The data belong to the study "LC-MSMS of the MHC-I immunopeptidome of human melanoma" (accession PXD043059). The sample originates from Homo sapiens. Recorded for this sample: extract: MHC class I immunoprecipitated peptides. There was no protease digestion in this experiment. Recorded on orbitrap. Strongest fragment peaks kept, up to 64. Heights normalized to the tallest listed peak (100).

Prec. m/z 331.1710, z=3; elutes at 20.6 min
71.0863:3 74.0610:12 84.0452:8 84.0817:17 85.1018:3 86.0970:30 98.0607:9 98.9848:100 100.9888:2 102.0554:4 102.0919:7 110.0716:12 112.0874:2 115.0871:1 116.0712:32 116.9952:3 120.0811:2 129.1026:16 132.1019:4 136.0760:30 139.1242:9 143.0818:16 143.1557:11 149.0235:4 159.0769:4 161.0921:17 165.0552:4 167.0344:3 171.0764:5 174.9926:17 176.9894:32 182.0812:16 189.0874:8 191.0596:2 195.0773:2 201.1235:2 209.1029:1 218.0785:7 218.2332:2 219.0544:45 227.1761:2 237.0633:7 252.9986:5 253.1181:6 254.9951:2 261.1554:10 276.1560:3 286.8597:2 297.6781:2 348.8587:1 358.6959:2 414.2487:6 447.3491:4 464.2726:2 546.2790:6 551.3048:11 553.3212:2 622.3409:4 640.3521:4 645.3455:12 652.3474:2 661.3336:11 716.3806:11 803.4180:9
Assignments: 74.0610 is immonium T | 110.0716 is immonium H | 112.0874 is immonium R-NH3 | 136.0760 is immonium Y | 161.0921 is a2 | 171.0764 is b2-H2O | 182.0812 is y1 | 189.0874 is b2 | 253.1181 is y2 | 358.6959 is y6++ | 414.2487 is SAVR internal | 464.2726 is AVRH internal | 546.2790 is y4 | 645.3455 is y5 | 716.3806 is y6 | 803.4180 is y7
Sequences that fit:
- STSAVRHAY	very strong, 99%
Calculated monoisotopic mass: 990.4883 Da; Precursor error: +2.9 ppm; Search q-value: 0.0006; Organism: Homo sapiens; Measured neutral mass: 990.491 Da; Order not fixed by the main ion series: S1-T2, R6-H7